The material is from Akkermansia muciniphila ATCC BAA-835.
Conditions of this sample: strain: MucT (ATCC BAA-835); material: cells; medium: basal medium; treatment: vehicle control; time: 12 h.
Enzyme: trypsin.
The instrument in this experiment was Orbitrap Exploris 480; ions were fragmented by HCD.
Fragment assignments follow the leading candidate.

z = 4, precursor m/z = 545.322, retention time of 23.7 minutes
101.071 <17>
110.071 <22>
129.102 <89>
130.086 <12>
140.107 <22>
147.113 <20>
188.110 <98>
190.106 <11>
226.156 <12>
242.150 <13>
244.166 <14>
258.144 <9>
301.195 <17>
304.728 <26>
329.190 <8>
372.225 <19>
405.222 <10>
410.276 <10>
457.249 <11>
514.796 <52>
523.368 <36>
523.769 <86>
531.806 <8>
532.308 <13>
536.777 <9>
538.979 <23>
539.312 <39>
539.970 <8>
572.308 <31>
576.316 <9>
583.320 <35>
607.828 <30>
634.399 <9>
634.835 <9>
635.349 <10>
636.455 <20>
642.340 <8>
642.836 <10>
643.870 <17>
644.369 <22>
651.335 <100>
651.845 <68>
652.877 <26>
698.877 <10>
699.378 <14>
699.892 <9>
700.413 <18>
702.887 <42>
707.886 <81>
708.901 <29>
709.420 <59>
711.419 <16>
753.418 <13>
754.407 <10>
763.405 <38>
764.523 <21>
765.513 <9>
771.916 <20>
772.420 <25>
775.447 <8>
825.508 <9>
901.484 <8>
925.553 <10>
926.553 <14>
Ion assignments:
101.071	imm. Q
129.102	y1-H2O
130.086	y1-NH3
147.113	y1
226.156	b2
258.144	y2-H2O
410.276	b4
514.796	y9²⁺
572.308	y10²⁺
607.828	y11²⁺
642.340	y12-H2O²⁺
642.836	y12-NH3²⁺
698.877	y13-H2O²⁺
699.378	y13-NH3²⁺
707.886	y13²⁺
763.405	y14-NH3²⁺
771.916	y14²⁺
772.420	y14²⁺ 13C
Rank 1: PKIALIQLSADARPSVNKEK, probability 99%
Mods: none
Explained intensity: 31%
Backbone bonds with an ion: 8 of 19
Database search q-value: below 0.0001
Measured neutral mass: 2177.259 Da
Residues whose order the peaks leave open: P1-K2, I3-A4, L8-S9, A12-E19